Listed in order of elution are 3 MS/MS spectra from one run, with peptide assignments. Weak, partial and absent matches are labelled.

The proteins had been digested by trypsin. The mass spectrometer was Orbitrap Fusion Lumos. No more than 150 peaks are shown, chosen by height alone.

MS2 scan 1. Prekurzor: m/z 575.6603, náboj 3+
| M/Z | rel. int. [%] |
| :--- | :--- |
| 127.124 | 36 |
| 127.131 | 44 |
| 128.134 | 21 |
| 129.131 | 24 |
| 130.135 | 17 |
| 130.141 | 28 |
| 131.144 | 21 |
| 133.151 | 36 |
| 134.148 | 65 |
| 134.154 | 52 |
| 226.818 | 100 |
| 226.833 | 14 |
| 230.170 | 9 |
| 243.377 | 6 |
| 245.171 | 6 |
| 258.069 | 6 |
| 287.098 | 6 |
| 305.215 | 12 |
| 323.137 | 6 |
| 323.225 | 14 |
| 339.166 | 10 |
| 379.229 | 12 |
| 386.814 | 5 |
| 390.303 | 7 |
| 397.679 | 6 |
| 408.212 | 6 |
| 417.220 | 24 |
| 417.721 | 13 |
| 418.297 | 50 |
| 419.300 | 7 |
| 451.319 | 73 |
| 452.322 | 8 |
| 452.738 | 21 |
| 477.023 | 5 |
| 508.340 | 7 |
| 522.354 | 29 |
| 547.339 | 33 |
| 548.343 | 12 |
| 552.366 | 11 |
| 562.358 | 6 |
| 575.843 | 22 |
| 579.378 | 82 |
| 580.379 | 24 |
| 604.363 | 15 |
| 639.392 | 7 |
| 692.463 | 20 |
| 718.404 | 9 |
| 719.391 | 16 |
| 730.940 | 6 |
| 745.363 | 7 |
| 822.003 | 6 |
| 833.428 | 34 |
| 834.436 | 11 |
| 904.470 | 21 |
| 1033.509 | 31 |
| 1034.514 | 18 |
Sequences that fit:
1. (tmtpro)-LEGNN(deam)AELGAK(tmtpro) 50%
2. (tmtpro)-LEGN(deam)NAELGAK(tmtpro) 50%
Interpreted peaks (best match):
127.124,reporter
127.131,reporter
128.134,reporter
129.131,reporter
130.135,reporter
130.141,reporter
131.144,reporter
133.151,reporter
134.148,reporter
134.154,reporter
287.098,internal GNN(deam)
305.215,cleaved tag
390.303,a(1)
418.297,b(1)
419.300,b(1)+i
451.319,y(1)
452.322,y(1)+i
522.354,y(2)
547.339,b(2)
548.343,b(2)+i
579.378,y(3)
580.379,y(3)+i
604.363,b(3)
692.463,y(4)
718.404,b(4)
833.428,b(5)
834.436,b(5)+i
904.470,b(6)
1033.509,b(7)
1034.514,b(7)+i

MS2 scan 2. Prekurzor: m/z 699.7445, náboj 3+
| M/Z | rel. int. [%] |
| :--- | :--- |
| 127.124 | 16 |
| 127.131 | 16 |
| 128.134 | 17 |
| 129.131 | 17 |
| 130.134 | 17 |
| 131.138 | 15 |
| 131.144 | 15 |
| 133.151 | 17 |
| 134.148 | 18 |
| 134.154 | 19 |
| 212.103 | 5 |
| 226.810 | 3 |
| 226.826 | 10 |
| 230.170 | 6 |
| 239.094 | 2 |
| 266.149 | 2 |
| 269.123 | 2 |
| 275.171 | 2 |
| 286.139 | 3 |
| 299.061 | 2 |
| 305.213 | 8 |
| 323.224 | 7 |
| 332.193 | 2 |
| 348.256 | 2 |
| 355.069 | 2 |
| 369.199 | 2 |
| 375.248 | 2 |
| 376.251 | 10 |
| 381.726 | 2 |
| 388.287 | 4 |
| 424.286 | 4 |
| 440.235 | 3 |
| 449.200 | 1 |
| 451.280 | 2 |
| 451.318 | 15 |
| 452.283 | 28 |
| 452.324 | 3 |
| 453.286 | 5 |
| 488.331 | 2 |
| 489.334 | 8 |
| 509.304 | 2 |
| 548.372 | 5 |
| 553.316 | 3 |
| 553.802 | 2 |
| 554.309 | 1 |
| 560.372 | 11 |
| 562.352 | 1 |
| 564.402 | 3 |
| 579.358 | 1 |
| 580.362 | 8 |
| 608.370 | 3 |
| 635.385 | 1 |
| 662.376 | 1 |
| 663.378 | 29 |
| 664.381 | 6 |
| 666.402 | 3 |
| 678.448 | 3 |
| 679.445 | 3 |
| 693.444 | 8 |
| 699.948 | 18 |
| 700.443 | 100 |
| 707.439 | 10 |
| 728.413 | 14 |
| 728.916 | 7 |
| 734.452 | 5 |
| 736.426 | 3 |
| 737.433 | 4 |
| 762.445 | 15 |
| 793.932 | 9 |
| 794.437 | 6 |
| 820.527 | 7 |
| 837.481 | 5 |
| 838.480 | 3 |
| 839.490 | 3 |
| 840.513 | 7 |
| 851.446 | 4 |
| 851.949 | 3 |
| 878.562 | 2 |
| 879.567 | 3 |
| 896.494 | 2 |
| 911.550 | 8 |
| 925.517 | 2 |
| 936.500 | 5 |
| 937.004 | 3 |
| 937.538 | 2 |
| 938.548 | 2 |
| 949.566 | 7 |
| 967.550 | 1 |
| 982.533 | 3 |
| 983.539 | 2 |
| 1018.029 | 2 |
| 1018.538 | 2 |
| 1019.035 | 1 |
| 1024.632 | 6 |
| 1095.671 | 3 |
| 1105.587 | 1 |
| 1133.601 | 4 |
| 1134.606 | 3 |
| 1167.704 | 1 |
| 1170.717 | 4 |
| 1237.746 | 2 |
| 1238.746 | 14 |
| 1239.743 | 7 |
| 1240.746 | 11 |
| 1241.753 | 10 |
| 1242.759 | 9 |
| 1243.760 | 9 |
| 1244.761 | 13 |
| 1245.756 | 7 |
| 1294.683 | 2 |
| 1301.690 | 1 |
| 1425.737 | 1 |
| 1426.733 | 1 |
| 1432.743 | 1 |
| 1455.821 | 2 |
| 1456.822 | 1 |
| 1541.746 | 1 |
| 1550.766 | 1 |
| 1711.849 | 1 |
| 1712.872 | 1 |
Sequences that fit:
1. (tmtpro)-FGVQTPN(deam)GISLNLK(tmtpro) 90%
Intensity explained: 32%
Interpreted peaks:
127.124,reporter
127.131,reporter
128.134,reporter
129.131,reporter
130.134,reporter
131.138,reporter
131.144,reporter
133.151,reporter
134.148,reporter
134.154,reporter
305.213,cleaved tag
424.286,a(1)
451.318,y(1)
452.283,b(1)
452.324,y(1)+i
453.286,b(1)+i
509.304,b(2)
564.402,y(2)
608.370,b(3)
678.448,y(3)
736.426,b(4)
837.481,b(5)
838.480,b(5)+i
839.490,b(5)+2i
878.562,y(5)

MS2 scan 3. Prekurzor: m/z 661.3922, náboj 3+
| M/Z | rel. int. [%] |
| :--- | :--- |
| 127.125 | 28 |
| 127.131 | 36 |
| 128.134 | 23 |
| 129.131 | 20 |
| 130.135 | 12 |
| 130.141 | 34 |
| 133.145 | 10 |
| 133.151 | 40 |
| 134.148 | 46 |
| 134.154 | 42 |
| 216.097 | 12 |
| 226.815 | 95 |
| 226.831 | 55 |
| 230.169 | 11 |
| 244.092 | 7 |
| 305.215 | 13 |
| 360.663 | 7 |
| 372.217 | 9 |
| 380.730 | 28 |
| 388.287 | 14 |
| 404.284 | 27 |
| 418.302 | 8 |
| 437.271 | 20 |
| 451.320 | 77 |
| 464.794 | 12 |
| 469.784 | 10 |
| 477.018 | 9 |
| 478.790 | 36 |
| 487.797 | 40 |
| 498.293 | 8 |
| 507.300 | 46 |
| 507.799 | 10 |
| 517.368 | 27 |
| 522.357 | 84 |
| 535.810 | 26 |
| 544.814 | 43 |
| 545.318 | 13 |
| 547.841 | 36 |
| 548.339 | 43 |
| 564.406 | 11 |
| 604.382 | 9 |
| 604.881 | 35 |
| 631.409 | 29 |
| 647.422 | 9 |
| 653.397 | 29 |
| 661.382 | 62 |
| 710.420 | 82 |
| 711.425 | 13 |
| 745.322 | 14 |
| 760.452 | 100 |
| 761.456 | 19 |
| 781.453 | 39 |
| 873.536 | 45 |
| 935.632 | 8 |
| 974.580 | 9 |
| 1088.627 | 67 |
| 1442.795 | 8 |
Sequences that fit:
1. (tmtpro)-VINQ(deam)LTGGLAGMAK(tmtpro) 95%
Intensity explained: 57%
Interpreted peaks:
127.125,reporter
127.131,reporter
128.134,reporter
129.131,reporter
130.135,reporter
130.141,reporter
133.145,reporter
133.151,reporter
134.148,reporter
134.154,reporter
216.097,internal TGG
244.092,internal NQ(deam)
305.215,cleaved tag
404.284,b(1)
451.320,y(1)
517.368,b(2)
522.357,y(2)
631.409,b(3)
653.397,y(3)
710.420,y(4)
711.425,y(4)+i
760.452,b(4)
761.456,b(4)+i
781.453,y(5)
873.536,b(5)
974.580,b(6)
1088.627,b(8)
1442.795,b(12)-18